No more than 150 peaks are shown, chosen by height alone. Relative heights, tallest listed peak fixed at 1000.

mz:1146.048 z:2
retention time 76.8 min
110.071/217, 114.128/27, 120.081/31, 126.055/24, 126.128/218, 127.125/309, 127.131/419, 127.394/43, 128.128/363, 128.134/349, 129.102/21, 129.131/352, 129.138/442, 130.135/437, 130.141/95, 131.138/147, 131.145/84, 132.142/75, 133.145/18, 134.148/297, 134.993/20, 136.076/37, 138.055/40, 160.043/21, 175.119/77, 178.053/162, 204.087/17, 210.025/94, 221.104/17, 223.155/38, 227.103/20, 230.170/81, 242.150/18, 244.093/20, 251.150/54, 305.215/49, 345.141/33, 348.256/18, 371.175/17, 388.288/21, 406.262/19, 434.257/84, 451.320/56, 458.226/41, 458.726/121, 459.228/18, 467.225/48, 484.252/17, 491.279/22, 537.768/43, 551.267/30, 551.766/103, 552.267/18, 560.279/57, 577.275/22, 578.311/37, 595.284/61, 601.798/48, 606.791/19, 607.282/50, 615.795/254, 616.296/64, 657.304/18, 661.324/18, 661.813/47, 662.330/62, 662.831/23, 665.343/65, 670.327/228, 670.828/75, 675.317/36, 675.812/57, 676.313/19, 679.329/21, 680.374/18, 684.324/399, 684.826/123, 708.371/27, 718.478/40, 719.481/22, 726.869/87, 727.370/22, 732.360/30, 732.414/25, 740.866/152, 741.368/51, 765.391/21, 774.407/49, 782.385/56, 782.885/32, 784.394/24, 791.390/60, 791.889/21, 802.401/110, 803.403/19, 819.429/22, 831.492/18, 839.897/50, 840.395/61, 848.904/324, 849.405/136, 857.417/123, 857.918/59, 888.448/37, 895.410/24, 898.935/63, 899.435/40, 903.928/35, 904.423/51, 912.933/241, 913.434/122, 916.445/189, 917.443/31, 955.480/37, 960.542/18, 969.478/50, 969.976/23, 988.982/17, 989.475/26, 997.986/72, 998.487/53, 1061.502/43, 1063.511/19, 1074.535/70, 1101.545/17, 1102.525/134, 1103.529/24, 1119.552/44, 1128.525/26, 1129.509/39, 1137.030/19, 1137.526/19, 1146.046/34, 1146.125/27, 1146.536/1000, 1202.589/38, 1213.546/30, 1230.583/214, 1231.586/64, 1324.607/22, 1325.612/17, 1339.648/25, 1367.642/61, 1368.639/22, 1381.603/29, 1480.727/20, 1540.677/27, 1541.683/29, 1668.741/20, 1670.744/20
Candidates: {"(tmtpro)-EGSSHNWQHITDQIGMF": "99%"}
Mods: a TMTpro tag on the N-terminus; Elemental formula: C94[13C]7H148N26[15N]2O31S; Calculated monoisotopic mass: 2290.0762 Da; Matched intensity: 69%; Bonds covered: 16 of 16; Protein match: Aspartate aminotransferase, mitochondrial (Got2, P05202); Taxon: Mus musculus; Termini: one end was not made by the enzyme; Residues the ladder does not order: none
Fragment ions: imm H 110.071; imm F 120.081; tag reporter 126.128; tag reporter 127.125; tag reporter 127.131; tag reporter 128.128; tag reporter 128.134; tag reporter 129.131; tag reporter 129.138; tag reporter 130.135; tag reporter 130.141; tag reporter 131.138; tag reporter 131.145; tag reporter 132.142; tag reporter 133.145; tag reporter 134.148; internal HI-28 223.155; internal QI 242.150; internal DQ 244.093; internal HI 251.150; cleaved tag 305.215; internal TDQ 345.141; a1 406.262; b1 434.257; internal ITDQ 458.226; internal ITDQ+i 459.228; internal HITD 467.225; b2 491.279; b3 578.311; b8-18^2 606.791; b8-17^2 607.282; b8^2 615.795; b8^2+i 616.296; b4 665.343; b9-18^2 675.317; b9-17^2 675.812; b9-17^2+i 676.313; b9^2 684.324; b9^2+i 684.826; b10-17^2 732.360; b10^2 740.866; b10^2+i 741.368; a5 774.407; b11-18^2 782.385; b11-18^2+i 782.885; b5-18 784.394; b11^2 791.390; b11^2+i 791.889; b5 802.401; b5+i 803.403; b12-18^2 839.897; b12-17^2 840.395; b12^2 848.904; b12^2+i 849.405; a6 888.448; b13-18^2 903.928; b13-17^2 904.423; b13^2 912.933; b13^2+i 913.434; b6 916.445; b6+i 917.443; b14^2 969.478; b14^2+i 969.976; b15-18^2 988.982; b15-17^2 989.475; b15^2 997.986; b15^2+i 998.487; y9 1061.502; b16^2 1063.511; a7 1074.535; b7 1102.525; b7+i 1103.529; parent-18^2 1137.030; parent-18^2+i 1137.526; parent^2 1146.046; a8 1202.589; b8-17 1213.546; b8 1230.583; b8+i 1231.586; a9 1339.648; b9 1367.642; b9+i 1368.639; b10 1480.727

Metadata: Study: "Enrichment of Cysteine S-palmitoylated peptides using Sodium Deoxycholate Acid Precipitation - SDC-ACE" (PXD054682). Organisms in this study: Acyrthosiphon pisum and Mus musculus. Recorded for this sample: material: tissue membrane protein fraction (pooled TMT mix of six tissues); tmt channels: kidney, heart, brain, liver, brown adipose tissue, white adipose tissue (2 replicates each), tissue mixture; extract: SDC-ACE enriched de-palmitoylated peptides; method: TMTpro labelling, high pH RP fractionation, Orbitrap Exploris 480, HCD; fraction: high pH fraction 04. Peptides were generated by digestion with trypsin. Spectra were acquired by HCD fragmentation.